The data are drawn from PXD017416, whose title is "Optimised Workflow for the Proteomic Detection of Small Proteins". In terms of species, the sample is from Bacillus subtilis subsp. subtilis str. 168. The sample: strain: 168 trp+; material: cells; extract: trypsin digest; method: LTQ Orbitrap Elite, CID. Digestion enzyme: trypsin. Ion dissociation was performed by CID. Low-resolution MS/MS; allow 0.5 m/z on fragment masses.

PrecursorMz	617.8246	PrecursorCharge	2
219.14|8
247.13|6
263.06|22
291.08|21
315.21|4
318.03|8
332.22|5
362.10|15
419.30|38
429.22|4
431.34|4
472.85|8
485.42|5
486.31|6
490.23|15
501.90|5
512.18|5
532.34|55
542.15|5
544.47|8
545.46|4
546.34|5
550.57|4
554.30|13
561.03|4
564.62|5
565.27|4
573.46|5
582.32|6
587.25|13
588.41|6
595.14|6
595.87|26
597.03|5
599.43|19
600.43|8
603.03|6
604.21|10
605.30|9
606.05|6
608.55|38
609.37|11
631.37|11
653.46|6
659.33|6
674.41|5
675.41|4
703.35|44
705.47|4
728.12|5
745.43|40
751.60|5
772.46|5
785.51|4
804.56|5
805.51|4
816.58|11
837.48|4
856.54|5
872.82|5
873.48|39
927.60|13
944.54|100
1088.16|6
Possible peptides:
- (+26.02)-TYAQNVISNAK (0.80)
Measured neutral mass: 1233.635 Da
Identified fragments: {"a2": 263.06, "b2": 291.08, "y3-NH3": 315.21, "y3": 332.22, "b3": 362.10, "y4": 419.30, "y9²⁺": 472.85, "b4": 490.23, "y5": 532.34, "y10²⁺": 554.30, "b5-NH3": 587.25, "b5-NH3+i": 588.41, "b5": 604.21, "parent-H2O²⁺": 608.55, "y6": 631.37, "b6": 703.35, "y7": 745.43, "b7": 816.58, "y8-NH3": 856.54, "y8": 873.48, "y9": 944.54}